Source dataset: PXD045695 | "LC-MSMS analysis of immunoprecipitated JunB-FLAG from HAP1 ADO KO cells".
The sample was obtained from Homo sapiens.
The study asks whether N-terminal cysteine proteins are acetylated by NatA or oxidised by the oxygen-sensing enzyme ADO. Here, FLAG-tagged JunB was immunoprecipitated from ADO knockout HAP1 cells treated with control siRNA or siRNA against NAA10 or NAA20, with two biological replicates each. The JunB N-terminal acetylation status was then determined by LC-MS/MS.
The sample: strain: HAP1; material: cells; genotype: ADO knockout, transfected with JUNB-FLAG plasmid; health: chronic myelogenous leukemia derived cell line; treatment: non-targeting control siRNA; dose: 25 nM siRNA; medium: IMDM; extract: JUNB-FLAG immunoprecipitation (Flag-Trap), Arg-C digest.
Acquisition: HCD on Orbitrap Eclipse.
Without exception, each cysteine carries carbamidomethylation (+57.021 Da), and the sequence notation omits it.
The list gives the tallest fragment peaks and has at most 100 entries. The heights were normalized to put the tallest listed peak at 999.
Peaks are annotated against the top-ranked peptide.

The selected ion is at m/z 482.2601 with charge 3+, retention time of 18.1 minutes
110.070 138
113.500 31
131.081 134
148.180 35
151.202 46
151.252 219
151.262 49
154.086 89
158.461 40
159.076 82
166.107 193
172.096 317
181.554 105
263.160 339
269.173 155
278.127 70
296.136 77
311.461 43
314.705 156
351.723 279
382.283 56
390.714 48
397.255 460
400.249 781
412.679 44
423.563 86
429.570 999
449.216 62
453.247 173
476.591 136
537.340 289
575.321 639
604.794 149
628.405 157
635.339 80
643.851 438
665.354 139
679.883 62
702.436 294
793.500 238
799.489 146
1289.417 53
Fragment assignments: 665.354 is y_5; 575.321 is y_9^2; 643.851 is y_10^2; 429.570 is y_10^3; 159.076 is b_2; 296.136 is b_3; 390.714 is b_7^2; 453.247 is y_7-NH3^2; 635.339 is y_10-NH3^2; 278.127 is b_3-H2O; 131.081 is a_2; 476.591 is parent-NH3^3; 110.070 is imm. H
Leading candidate: SAHARKETEFLR
Probability correct: 0.90
Modified residues: none | Molecular formula: C62H101N21O19 | Observed mass: 1443.758 Da | Residues the ladder does not order: S1-A2, A4-E7, T8-R12